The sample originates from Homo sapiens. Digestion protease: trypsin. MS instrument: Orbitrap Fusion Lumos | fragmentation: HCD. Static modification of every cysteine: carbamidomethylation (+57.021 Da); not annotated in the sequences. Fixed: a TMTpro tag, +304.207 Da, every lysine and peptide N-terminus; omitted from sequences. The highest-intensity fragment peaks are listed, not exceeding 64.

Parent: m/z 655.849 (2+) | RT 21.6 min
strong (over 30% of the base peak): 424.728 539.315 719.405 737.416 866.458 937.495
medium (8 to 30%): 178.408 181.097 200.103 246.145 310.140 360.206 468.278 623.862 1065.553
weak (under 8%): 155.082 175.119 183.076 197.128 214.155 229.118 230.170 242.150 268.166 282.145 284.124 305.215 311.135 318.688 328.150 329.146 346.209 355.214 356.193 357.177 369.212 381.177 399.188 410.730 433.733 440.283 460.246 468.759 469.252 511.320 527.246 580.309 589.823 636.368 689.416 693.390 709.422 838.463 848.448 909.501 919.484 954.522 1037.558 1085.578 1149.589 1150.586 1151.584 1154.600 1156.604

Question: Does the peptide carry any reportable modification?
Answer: No, none.

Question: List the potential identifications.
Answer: YAPTEAQLN
ID confidence: secure
Other candidates: nothing close

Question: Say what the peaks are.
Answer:
246.145 → y2
468.278 → b1
539.315 → b2
636.368 → b3
737.416 → b4
866.458 → b5
937.495 → b6
1065.553 → b7
229.118 → y2-NH3
356.193 → y3-H2O
357.177 → y3-NH3
719.405 → b4-H2O
848.448 → b5-H2O
919.484 → b6-H2O
440.283 → a1
511.320 → a2
709.422 → a4
838.463 → a5
909.501 → a6
1037.558 → a7
200.103 → int. AQ
214.155 → int. QL-CO
242.150 → int. QL
310.140 → int. PTE-H2O
311.135 → int. EAQ-H2O
328.150 → int. PTE
329.146 → int. EAQ
399.188 → int. APTE
527.246 → int. PTEAQ
305.215 → cleaved tag

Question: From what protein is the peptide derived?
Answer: X-ray repair cross-complementing protein 5 (XRCC5, P13010), residues 444 to 452.

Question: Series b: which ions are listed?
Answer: b1, b2, b3, b4, b5, b6 and b7.

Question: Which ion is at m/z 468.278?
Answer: The ion at m/z 468.278 is b1, corresponding to the first residue (Y), charge 1+.